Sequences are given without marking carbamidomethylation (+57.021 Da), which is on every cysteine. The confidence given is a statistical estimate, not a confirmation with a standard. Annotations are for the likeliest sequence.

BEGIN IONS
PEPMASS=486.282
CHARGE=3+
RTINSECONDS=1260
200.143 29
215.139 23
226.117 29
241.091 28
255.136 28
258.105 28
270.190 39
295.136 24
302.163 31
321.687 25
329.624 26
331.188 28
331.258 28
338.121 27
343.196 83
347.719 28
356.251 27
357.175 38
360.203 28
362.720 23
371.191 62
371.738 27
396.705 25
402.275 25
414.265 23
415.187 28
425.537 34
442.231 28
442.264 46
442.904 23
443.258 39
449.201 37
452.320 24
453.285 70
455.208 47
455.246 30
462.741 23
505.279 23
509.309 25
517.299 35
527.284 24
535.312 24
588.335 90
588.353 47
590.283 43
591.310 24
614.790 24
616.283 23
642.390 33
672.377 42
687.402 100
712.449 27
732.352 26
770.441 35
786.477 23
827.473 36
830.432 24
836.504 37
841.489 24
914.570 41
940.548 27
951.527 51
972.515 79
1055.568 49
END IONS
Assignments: 402.275 -> y4, 517.299 -> y5 +D, 588.335 -> y6 +A, 687.402 -> y7 +V, 786.477 -> y8 +V, 914.570 -> y9 +K, 415.187 -> b4, 770.441 -> b7 +KKV, 940.548 -> b9 +VA, 1055.568 -> b10 +D, 357.175 -> internal VADA, 371.191 -> internal ADAI
Assignment: GEIDKKVVADAIAK
Reliability: very strong
Chemical formula: C64H113N17O21
Calculated monoisotopic mass: 1455.8297 Da
Bond coverage: 7 of 13
Protein: Pyruvate dehydrogenase E1 component (aceE, P0AFG9)
Protein's organism: Escherichia coli
Neutral mass: 1455.824 Da
Residues whose order the peaks leave open: G1-D4, A11-K14

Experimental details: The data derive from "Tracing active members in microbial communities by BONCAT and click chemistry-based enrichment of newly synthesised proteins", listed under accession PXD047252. The study covers Saccharomyces cerevisiae and Escherichia coli str. K-12 substr. W3110. Sample details: extract: newly synthesised protein eluate (amino acid-blocked streptavidin beads). Cleaved with trypsin. The mass spectrometer was Bruker Daltonics timsTOF series.